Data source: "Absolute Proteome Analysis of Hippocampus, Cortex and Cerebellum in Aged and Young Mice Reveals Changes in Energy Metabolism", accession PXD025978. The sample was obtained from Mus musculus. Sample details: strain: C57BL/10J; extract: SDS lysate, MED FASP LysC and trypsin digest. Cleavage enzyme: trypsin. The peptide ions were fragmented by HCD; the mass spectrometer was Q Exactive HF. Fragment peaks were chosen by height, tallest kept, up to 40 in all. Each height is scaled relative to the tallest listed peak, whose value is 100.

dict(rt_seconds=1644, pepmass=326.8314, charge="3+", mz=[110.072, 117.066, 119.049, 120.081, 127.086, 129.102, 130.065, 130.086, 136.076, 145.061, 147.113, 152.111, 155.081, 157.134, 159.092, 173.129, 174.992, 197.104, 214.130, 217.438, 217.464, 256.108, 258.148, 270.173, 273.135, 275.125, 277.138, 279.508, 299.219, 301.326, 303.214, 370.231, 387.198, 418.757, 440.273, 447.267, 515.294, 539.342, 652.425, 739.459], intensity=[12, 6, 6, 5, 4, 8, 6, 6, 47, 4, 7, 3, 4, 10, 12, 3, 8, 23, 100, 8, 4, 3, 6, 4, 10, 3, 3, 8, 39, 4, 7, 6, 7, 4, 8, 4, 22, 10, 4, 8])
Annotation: 136.076 [Y immonium], 515.294 [y4], 159.092 [W immonium], 129.102 [y1-H2O], 147.113 [y1], 303.214 [y2], 258.148 [y4++], 130.086 [y1-NH3], 152.111 [y2++]
First choice: YNWPDRK
Estimated probability: 95%
Mods: none
Calculated monoisotopic mass: 977.4719 Da
Error: +0.5 ppm
Explained intensity: 27%
Cleavages seen: 3 of 6
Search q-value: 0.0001
Neutral mass: 977.472 Da
Residues whose order the peaks leave open: Y1-W3, P4-D5